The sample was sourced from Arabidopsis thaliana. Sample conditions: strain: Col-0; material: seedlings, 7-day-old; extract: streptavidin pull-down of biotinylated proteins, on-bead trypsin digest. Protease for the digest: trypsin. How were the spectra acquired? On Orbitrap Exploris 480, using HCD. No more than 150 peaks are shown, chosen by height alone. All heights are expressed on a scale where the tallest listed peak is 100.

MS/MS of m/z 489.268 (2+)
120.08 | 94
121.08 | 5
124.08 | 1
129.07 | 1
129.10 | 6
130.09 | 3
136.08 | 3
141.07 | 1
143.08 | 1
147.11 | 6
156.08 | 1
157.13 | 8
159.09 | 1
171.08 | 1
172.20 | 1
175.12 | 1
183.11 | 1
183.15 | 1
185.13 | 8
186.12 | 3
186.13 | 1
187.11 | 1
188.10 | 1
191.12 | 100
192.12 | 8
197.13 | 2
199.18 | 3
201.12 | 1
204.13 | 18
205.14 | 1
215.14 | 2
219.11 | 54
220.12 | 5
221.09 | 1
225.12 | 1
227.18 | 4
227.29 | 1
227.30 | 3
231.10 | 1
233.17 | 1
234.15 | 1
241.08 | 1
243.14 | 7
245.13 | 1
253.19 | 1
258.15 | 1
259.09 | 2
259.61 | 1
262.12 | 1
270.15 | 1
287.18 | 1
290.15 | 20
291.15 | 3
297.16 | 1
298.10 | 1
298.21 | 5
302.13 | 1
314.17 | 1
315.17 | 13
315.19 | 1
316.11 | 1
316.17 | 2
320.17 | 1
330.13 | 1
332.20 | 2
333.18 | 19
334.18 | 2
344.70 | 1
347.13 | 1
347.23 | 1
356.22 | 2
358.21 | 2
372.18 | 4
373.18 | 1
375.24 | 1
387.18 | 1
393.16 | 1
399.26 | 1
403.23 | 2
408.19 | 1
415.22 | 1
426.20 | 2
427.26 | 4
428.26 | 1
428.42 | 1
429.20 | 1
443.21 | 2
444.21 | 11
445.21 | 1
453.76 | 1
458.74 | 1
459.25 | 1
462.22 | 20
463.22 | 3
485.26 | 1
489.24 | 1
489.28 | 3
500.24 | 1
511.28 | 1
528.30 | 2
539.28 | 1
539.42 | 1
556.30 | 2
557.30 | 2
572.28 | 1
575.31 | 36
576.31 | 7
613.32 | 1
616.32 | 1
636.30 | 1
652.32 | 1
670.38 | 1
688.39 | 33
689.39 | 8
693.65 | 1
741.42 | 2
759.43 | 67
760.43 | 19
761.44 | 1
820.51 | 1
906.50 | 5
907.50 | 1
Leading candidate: AFALLEEGK [0.99]
Modifications: none
Elemental formula: C45H72N10O14
Monoisotopic mass: 976.5229 Da
Intensity explained: 92%
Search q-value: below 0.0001
Order taken from the database: none
Annotation: {"147.11": "y1 +K", "204.13": "y2 +G", "333.18": "y3 +E", "462.22": "y4 +E", "575.31": "y5 +L", "688.39": "y6 +L", "344.70": "y6++", "759.43": "y7 +A", "906.50": "y8 +F", "453.76": "y8++", "219.11": "b2 +AF", "290.15": "b3 +A", "403.23": "b4 +L", "129.10": "y1-H2O", "130.09": "y1-NH3", "186.12": "y2-H2O", "187.11": "y2-NH3", "315.17": "y3-H2O", "444.21": "y4-H2O", "557.30": "y5-H2O", "670.38": "y6-H2O", "741.42": "y7-H2O", "191.12": "a2", "375.24": "a4", "157.13": "int AL-CO", "185.13": "int AL", "199.18": "int LL-CO", "215.14": "int LE-CO", "225.12": "int LE-H2O", "227.18": "int LL", "231.10": "int EE-CO", "241.08": "int EE-H2O", "243.14": "int LE", "259.09": "int EE", "298.10": "int EEG-H2O", "298.21": "int ALL", "316.11": "int EEG", "332.20": "int FAL", "356.22": "int LLE", "372.18": "int LEE", "427.26": "int ALLE", "429.20": "int LEEG", "485.26": "int LLEE", "120.08": "imm(F)", "121.08": "imm(F) isotope", "186.13": "int AL isotope", "192.12": "a2 isotope", "205.14": "y2 isotope", "220.12": "b2 isotope", "291.15": "b3 isotope", "316.17": "y3-H2O isotope", "334.18": "y3 isotope", "373.18": "int LEE isotope", "428.26": "int ALLE isotope", "445.21": "y4-H2O isotope", "463.22": "y4 isotope", "576.31": "y5 isotope", "689.39": "y6 isotope", "760.43": "y7 isotope", "761.44": "y7 2nd isotope", "907.50": "y8 isotope"}